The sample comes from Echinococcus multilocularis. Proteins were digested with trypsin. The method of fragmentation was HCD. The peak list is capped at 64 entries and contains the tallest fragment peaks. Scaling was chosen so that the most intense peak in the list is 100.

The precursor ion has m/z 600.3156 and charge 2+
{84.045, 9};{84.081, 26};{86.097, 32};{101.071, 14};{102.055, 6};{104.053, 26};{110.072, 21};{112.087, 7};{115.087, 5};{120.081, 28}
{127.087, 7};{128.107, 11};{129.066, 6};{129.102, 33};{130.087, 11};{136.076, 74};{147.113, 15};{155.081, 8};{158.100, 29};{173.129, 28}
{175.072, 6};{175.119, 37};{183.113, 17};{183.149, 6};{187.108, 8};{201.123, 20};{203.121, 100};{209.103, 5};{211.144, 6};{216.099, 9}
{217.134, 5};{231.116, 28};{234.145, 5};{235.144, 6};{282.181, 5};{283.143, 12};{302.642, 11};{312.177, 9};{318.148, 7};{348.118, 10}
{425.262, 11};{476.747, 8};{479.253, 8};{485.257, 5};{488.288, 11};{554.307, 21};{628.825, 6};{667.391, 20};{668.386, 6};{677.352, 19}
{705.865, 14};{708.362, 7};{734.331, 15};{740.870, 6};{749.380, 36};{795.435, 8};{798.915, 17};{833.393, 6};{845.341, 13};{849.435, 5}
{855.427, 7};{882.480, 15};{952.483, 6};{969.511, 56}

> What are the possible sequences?
MVSSQIELHR - almost certain

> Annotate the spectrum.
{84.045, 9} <Imm-E-H2O>;{84.081, 26} <unassigned>;{86.097, 32} <Imm-L/I>;{101.071, 14} <Imm-Q>;{102.055, 6} <Imm-E>;{104.053, 26} <Imm-M>;{110.072, 21} <Imm-H>;{112.087, 7} <Imm-R-NH3>;{115.087, 5} <unassigned>;{120.081, 28} <unassigned>
{127.087, 7} <unassigned>;{128.107, 11} <unassigned>;{129.066, 6} <unassigned>;{129.102, 33} <unassigned>;{130.087, 11} <unassigned>;{136.076, 74} <unassigned>;{147.113, 15} <unassigned>;{155.081, 8} <unassigned>;{158.100, 29} <unassigned>;{173.129, 28} <unassigned>
{175.072, 6} <unassigned>;{175.119, 37} <y1>;{183.113, 17} <unassigned>;{183.149, 6} <unassigned>;{187.108, 8} <unassigned>;{201.123, 20} <unassigned>;{203.121, 100} <a2>;{209.103, 5} <unassigned>;{211.144, 6} <unassigned>;{216.099, 9} <unassigned>
{217.134, 5} <unassigned>;{231.116, 28} <b2>;{234.145, 5} <unassigned>;{235.144, 6} <unassigned>;{282.181, 5} <unassigned>;{283.143, 12} <unassigned>;{302.642, 11} <unassigned>;{312.177, 9} <y2>;{318.148, 7} <b3>;{348.118, 10} <unassigned>
{425.262, 11} <y3>;{476.747, 8} <y8-NH3^2>;{479.253, 8} <unassigned>;{485.257, 5} <y8^2>;{488.288, 11} <unassigned>;{554.307, 21} <y4>;{628.825, 6} <unassigned>;{667.391, 20} <y5>;{668.386, 6} <unassigned>;{677.352, 19} <unassigned>
{705.865, 14} <unassigned>;{708.362, 7} <unassigned>;{734.331, 15} <unassigned>;{740.870, 6} <unassigned>;{749.380, 36} <unassigned>;{795.435, 8} <unassigned>;{798.915, 17} <unassigned>;{833.393, 6} <unassigned>;{845.341, 13} <unassigned>;{849.435, 5} <unassigned>
{855.427, 7} <unassigned>;{882.480, 15} <y7>;{952.483, 6} <y8-NH3>;{969.511, 56} <y8>

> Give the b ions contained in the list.
b2 and b3.

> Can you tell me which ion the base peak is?
m/z 203.121 is a2: the first 2 residues (MV), charge 1+, minus CO.